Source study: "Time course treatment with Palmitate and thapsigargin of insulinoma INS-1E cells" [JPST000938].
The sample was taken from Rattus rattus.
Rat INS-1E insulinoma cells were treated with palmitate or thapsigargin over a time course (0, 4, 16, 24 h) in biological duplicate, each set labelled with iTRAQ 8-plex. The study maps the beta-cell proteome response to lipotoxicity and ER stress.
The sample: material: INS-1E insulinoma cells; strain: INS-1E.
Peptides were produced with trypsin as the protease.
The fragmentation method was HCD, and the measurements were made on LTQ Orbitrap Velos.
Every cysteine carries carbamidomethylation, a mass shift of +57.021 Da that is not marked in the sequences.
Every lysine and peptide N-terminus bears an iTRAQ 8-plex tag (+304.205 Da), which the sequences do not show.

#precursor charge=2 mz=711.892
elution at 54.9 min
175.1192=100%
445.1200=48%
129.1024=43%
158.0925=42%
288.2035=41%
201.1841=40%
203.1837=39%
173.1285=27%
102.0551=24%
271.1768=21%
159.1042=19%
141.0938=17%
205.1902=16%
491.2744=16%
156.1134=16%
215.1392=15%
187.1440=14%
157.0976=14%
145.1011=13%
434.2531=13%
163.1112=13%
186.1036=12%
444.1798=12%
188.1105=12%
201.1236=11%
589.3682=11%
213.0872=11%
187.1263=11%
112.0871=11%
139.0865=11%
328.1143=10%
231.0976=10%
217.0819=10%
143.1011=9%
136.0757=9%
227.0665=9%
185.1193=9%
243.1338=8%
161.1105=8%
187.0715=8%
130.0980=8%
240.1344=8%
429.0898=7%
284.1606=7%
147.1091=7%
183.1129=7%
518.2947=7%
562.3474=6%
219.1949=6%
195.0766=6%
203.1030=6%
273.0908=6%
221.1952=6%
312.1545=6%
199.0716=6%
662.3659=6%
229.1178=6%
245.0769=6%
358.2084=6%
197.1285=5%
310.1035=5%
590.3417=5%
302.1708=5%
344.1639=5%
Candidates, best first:
- EGVEDTLSLR (99%)
Chemical formula: C53[13C]7H103N16[15N]O22
Calculated mass: 1421.7669 Da
Intensity explained: 33%
Source protein: Leucine-rich repeat flightless-interacting protein 2 (Lrrfip2, A0A8I5ZQP7)
Peak assignments: {"imm(E)": 102.0551, "imm(R-NH3)": 112.0871, "y1-NH3": 158.0925, "y1": 175.1192, "y2-NH3": 271.1768, "internal TLS-H2O": 284.1606, "y2": 288.2035, "internal TLS": 302.1708, "y3-NH3": 358.2084, "b1": 434.2531, "b2": 491.2744, "a3": 562.3474, "y5": 589.3682, "b3": 590.3417}